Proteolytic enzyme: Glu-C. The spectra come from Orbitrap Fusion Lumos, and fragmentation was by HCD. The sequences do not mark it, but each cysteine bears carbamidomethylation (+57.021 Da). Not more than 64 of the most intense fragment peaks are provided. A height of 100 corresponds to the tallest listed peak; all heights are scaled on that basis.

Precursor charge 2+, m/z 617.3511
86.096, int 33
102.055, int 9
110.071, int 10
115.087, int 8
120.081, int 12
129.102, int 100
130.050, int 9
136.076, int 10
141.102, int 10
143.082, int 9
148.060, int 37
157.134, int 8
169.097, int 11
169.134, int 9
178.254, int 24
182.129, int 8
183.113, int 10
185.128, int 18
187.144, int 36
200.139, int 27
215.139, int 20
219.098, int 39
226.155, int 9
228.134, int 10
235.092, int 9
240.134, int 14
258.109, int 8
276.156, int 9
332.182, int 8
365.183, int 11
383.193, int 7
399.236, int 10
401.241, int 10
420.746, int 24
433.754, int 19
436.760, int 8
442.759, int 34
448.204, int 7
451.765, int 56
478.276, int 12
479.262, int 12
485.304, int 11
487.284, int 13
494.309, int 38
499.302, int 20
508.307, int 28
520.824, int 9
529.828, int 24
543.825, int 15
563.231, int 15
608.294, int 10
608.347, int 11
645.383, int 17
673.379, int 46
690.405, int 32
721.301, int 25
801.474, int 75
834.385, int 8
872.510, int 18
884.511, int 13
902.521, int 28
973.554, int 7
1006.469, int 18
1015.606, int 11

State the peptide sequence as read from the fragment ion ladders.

Since the precursor at m/z 617.3511 has charge 2+, its neutral mass is 1232.688 Da.

y ladder from the C-terminus, baseline water + proton = 19.018:
y1 148.060: +129.042 = E
y2 219.098: +71.038 = A
y3 332.182: +113.084 = L/I
Delta mass, final y ion to intact peptide (MH+): 901.51 = a stretch of undetermined residues

We read the b series from the N-terminus, starting from a proton (1.007):
b2 143.082: +142.075 = tentatively A + A
b(n) 673.379: +530.297 = a stretch of undetermined residues
b(n) 801.474: +128.095 = K
b(n) 902.521: +101.047 = T
b(n) 1015.606: +113.085 = L/I
The whole peptide (MH+ - H2O) lies 200.08 above the last b ion, matching tentatively A + E, order unknown

These singly charged ions give only part of the sequence: <142.075><530.297>KTLAE. Any L could be I.

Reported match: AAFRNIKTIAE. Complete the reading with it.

AA weighs 142.074, for the gap of 142.075.
FRNI weighs 530.297, for the gap of 530.297.
Total: 1232.688 Da calculated, 1232.688 Da from the precursor.

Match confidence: secure, 99%
Assigned peaks:
801.474 b7
451.765 b8++
673.379 b6
219.098 y2
148.060 y1
187.144 TI-CO internal
442.759 b8-H2O++
86.096 L/I immonium
508.307 b9++
902.521 b8
200.139 NI-CO internal
215.139 TI internal
499.302 b9-H2O++
185.128 IA internal
645.383 a6
543.825 b10++
884.511 b8-H2O
120.081 F immonium
1015.606 b9
608.347 p-H2O++
401.241 b7++
228.134 NI internal
143.082 b2
130.050 y1-H2O
102.055 E immonium
332.182 y3
115.087 a2
157.134 IA-CO internal